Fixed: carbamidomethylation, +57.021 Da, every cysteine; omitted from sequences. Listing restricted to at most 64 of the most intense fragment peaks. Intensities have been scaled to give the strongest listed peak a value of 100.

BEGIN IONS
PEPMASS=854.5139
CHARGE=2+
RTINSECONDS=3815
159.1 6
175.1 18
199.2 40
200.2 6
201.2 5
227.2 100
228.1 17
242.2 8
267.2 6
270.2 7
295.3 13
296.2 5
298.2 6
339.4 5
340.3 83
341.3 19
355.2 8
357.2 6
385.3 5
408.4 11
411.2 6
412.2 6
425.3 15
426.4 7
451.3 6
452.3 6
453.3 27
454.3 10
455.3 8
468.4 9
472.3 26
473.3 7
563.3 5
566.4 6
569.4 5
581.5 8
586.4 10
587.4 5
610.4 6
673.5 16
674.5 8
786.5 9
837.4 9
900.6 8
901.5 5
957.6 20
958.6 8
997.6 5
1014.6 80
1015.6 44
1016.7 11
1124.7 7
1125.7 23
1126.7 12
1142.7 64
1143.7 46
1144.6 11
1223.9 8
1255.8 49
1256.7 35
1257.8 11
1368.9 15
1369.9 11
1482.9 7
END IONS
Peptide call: LLLLLQGGNLSNPTVR 99%
Modifications: none | Chemical formula: C76H134N22O22 | Theoretical neutral mass: 1707.0043 Da | Backbone bonds with an ion: 12 of 15 | Protein match: Uncharacterized protein (Tb07.10C21.590, Q582F9)
Matched peaks:
| m/z | ion |
|---|---|
| 175.1 | y1 |
| 199.2 | a2 |
| 227.2 | b2 |
| 340.3 | b3 |
| 453.3 | b4 |
| 472.3 | y4 |
| 473.3 | y4 isotope |
| 566.4 | b5 |
| 569.4 | y5-NH3 |
| 586.4 | y5 |
| 587.4 | y5 isotope |
| 673.5 | y6 |
| 674.5 | y6 isotope |
| 786.5 | y7 |
| 900.6 | y8 |
| 901.5 | y8 isotope |
| 957.6 | y9 |
| 958.6 | y9 isotope |
| 997.6 | y10-NH3 |
| 1014.6 | y10 |
| 1015.6 | y10 isotope |
| 1124.7 | y11-H2O |
| 1125.7 | y11-NH3 |
| 1126.7 | y11-NH3 isotope |
| 1142.7 | y11 |
| 1143.7 | y11 isotope |
| 1255.8 | y12 |
| 1256.7 | y12 isotope |
| 1368.9 | y13 |
| 1369.9 | y13 isotope |

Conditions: Sample origin: Trypanosoma brucei. The study asks how the organizer protein RESC14 shapes protein interactions within the RNA editing substrate binding complex in Trypanosoma brucei mitochondria. RESC6 and RESC8 were TurboID-tagged in a RESC14 RNAi background, biotinylated mitochondrial proteins were pulled down with streptavidin, and the parental 29-13 cells served as the negative control. Sample details: strain: procyclic form 29-13; material: mitochondrial extract; extract: streptavidin pulldown of biotinylated proteins; genotype: RESC8-TurboID, RESC14 RNAi. Protease: trypsin. Which instrument and fragmentation? Orbitrap Fusion Lumos and HCD. Fragment masses are of low resolution, good to about 0.5 m/z.